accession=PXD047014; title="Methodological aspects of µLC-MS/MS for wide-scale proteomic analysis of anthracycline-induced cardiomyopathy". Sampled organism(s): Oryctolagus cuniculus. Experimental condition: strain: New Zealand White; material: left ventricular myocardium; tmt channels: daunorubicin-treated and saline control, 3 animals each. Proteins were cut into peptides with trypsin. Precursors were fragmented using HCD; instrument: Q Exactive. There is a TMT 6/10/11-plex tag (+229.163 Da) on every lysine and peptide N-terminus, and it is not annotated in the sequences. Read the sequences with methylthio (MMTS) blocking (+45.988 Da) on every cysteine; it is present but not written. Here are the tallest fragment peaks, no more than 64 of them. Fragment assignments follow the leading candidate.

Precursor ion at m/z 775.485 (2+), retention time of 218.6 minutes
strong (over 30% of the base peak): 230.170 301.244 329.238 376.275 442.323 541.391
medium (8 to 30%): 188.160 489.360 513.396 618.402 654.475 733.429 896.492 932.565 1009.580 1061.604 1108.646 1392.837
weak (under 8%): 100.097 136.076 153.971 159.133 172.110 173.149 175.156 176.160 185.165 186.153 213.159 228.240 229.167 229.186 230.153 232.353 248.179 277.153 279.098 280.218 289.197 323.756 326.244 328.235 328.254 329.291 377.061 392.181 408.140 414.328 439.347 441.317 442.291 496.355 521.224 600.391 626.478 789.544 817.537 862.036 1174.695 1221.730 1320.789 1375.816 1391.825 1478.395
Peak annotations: y1+ = 376.275 | y2+ = 489.360 | y3+ = 618.402 | y4+ = 733.429 | y5+ = 896.492 | y6+ = 1009.580 | y7+ = 1108.646 | y8+ = 1221.730 | b1+ = 329.238 | b2+ = 442.323 | b3+ = 541.391 | b4+ = 654.475 | b5+ = 817.537 | b6+ = 932.565 | b7+ = 1061.604 | b8+ = 1174.695 | y3-H2O+ = 600.391 | a1+ = 301.244 | a2+ = 414.328 | a3+ = 513.396 | a4+ = 626.478 | a5+ = 789.544 | int. LV-CO = 185.165 | int. LV = 213.159 | int. LY = 277.153 | int. YD = 279.098 | int. LVL = 326.244 | int. LYD = 392.181 | int. YDE = 408.140 | int. LYDE = 521.224 | Y immonium = 136.076 | tag ion = 230.170
Potential peptides: {"VLVLYDEIK": "99%"}
Modified residues: only the fixed ones
Calculated mass: 1548.9533 Da
Cleavage: one end was not made by the enzyme